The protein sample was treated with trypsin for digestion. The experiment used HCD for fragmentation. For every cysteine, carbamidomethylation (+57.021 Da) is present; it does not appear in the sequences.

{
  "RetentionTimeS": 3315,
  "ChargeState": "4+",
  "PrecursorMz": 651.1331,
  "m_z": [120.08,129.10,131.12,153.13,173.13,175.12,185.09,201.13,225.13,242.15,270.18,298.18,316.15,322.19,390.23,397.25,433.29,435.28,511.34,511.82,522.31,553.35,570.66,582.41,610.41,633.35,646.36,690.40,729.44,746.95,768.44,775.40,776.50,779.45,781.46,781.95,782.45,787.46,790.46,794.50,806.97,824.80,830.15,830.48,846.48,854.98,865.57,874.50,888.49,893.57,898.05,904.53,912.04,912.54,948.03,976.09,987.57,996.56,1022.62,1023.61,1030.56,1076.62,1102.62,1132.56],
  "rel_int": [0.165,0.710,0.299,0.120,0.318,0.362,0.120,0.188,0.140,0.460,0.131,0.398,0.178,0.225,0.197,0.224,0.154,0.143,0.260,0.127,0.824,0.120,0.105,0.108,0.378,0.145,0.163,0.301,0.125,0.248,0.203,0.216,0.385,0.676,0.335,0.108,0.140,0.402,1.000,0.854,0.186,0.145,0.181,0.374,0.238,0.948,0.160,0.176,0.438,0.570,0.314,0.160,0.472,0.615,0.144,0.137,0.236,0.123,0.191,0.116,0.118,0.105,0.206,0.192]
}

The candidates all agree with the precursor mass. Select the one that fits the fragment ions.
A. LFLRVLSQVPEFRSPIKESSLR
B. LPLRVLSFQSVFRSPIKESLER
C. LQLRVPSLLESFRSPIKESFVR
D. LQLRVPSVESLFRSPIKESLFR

LQLRVPSVESLFRSPIKESLFR (D). How many b and y ions does each candidate match? 2 for A, 3 for B, 9 for C and 24 for D.

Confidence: 99%
Peak identities: y1 (175.12) | y2 (322.19) | y3 (435.28) | y4 (522.31) | y6 (779.45) | y6^2+ (390.23) | y9 (1076.62) | y11^2+ (690.40) | y12^2+ (746.95) | y13^2+ (790.46) | y14^2+ (854.98) | y16^2+ (948.03) | y17^2+ (996.56) | y20^3+ (787.46) | y21^3+ (830.15) | b2 (242.15) | b4 (511.34) | b5 (610.41) | b7 (794.50) | b8 (893.57) | b9 (1022.62) | b9^2+ (511.82) | b14^2+ (806.97) | b16^2+ (912.04) | b17^2+ (976.09) | y5-H2O (633.35) | y13-H2O^2+ (781.46) | y13-NH3^2+ (781.95) | y14-NH3^2+ (846.48) | b2-NH3 (225.13) | b7-H2O (776.50) | a8 (865.57) | internal-SL-CO (173.13) | internal-PS (185.09) | internal-SL (201.13) | internal-SPI (298.18) | internal-SVE (316.15) | imm F (120.08) | y13-NH3^2+ 13C (782.45) | y21^3+ 13C (830.48) | b16^2+ 13C (912.54)